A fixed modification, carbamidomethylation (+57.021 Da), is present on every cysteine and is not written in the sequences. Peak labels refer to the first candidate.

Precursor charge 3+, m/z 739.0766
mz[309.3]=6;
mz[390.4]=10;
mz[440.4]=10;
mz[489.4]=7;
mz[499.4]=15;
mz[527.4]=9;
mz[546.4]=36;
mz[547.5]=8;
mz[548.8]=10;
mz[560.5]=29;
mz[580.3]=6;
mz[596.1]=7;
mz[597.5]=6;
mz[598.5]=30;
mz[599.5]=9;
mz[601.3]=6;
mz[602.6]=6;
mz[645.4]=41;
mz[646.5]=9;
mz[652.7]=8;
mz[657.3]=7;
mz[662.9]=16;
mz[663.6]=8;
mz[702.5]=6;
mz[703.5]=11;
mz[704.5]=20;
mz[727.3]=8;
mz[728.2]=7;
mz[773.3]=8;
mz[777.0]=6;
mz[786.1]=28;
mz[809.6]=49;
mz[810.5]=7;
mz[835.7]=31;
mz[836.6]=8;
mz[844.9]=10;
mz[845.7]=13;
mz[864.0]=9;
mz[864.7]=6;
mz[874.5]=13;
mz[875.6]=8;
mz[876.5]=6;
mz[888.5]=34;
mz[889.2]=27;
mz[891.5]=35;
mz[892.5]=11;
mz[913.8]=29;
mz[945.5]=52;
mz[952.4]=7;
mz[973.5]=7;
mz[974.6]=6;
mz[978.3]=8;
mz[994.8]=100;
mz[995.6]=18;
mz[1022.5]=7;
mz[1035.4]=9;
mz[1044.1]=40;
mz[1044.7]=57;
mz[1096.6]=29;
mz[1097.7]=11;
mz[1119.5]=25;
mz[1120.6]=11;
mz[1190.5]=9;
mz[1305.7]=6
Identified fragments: y4 (489.4); y5 (546.4); y6 (645.4); y8 (891.5); y9 (1022.5); y10 (1119.5); y10++ (560.5); y11 (1190.5); y11++ (596.1); y12 (1305.7); y15++ (809.6); y16++ (844.9); y17++ (888.5); y18++ (945.5); y19++ (994.8); y20++ (1044.1); b4 (440.4); b5 (527.4); b6 (598.5); b11 (1096.6); b11++ (548.8); b12++ (597.5); b13++ (662.9); b15++ (786.1); b16++ (835.7); b17++ (864.0); b18++ (913.8); y8-NH3 (874.5); b3-H2O (309.3); b15-H2O++ (777.0); a5 (499.4); y7-NH3 or b14-H2O++ (727.3); b20++ or y20-H2O++ (1035.4); y5 13C (547.5); b6 13C (599.5); y6 13C (646.5); y8-NH3 13C (875.6); y8 13C (892.5); b11 13C (1097.7); y10 13C (1120.6)
Proposed sequence: KVVISAPSKDAPMFVVGVNEK - near certain, 99%
PTMs: none; Calculated mass: 2214.2082 Da; Cleavages seen: 15 of 20; Order taken from the database: P7-K9, F14-V15, N19-K21

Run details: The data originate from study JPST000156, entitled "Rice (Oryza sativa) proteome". Origin (species): Oryza sativa. Conditions of this sample: material: undifferentiated cultured cells; extract: tryptic digest. Proteins were subjected to digestion with trypsin. Instrument used: LTQ Orbitrap. The fragment scans are low resolution (about ±0.5 m/z).